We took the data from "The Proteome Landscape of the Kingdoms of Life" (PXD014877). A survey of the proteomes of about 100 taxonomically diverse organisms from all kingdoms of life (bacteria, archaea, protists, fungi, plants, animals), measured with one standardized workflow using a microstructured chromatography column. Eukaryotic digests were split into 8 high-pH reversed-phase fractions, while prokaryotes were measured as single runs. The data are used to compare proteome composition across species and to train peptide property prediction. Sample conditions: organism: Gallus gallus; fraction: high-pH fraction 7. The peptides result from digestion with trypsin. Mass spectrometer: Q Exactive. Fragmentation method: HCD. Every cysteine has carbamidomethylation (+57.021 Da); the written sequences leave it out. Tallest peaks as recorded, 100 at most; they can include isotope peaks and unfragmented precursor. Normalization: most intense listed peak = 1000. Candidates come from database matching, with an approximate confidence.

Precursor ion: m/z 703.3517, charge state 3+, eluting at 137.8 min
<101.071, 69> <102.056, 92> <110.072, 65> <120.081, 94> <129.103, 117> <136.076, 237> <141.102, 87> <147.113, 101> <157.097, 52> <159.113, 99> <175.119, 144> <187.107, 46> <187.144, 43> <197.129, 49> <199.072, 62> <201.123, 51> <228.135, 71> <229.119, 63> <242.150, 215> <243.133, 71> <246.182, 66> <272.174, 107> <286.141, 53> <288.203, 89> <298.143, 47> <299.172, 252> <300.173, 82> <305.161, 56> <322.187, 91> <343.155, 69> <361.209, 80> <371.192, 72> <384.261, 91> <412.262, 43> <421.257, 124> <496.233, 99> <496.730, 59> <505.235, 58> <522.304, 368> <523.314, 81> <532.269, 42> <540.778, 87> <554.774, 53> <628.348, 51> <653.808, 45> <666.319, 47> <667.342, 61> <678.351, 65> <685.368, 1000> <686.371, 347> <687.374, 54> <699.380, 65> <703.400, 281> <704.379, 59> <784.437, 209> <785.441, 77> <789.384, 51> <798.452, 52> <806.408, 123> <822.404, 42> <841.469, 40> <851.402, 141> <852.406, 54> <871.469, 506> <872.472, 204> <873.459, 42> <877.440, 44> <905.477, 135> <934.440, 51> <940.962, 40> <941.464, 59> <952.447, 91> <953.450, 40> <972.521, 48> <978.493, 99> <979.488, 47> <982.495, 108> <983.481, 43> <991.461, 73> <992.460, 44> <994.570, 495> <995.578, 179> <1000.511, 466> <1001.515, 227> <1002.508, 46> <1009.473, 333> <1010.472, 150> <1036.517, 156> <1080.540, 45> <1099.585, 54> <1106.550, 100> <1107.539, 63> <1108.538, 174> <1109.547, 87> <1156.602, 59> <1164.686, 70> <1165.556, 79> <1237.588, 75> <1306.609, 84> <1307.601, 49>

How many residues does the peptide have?
Peptide length = 20 residues.

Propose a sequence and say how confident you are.
1. GGLDVSHGQTGVESVYTVFR (prob. 99%)

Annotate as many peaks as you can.
101.071 -> imm(Q), 102.056 -> imm(E), 110.072 -> imm(H), 120.081 -> imm(F), 129.103 -> internal GV-CO, 136.076 -> imm(Y), 157.097 -> internal GV, 159.113 -> internal VS-CO, 175.119 -> y1, 187.107 -> internal VS, 201.123 -> internal TV, 228.135 -> b3, 229.119 -> internal LD, 286.141 -> internal GLD, 305.161 -> y2-NH3, 322.187 -> y2, 421.257 -> y3, 496.233 -> b11-H2O^2, 496.730 -> b11-H2O^2 isotope, 505.235 -> b11^2, 522.304 -> y4, 554.774 -> b12^2, 653.808 -> b14-H2O^2, 666.319 -> b7, 685.368 -> y5, 686.371 -> y5 isotope, 687.374 -> y5 2nd isotope, 784.437 -> y6, 785.441 -> y6 isotope, 851.402 -> b9, 852.406 -> b9 isotope, 871.469 -> y7, 872.472 -> y7 isotope, 934.440 -> b10-H2O, 940.962 -> y17^2, 941.464 -> y17^2 isotope, 952.447 -> b10, 953.450 -> b10 isotope, 982.495 -> y8-H2O, 983.481 -> y8-NH3, 991.461 -> b11-H2O, 992.460 -> b11-H2O isotope, 1000.511 -> y8, 1001.515 -> y8 isotope, 1009.473 -> b11, 1010.472 -> b11 isotope, 1080.540 -> a12, 1099.585 -> y9, 1108.538 -> b12, 1109.547 -> b12 isotope, 1156.602 -> y10, 1237.588 -> b13, 1306.609 -> b14-H2O, 1307.601 -> b14-H2O isotope
Probable second peptide in the scan: GALEMVQM[+15.9949]AVDVK, charge 2, m/z 703.86; its peaks: 147.113 -> y1, 242.150 -> b3, 246.182 -> y2, 361.209 -> y3, 371.192 -> b4, 678.351 -> y6, 806.408 -> y7, 905.477 -> y8, 1036.517 -> y9, 1165.556 -> y10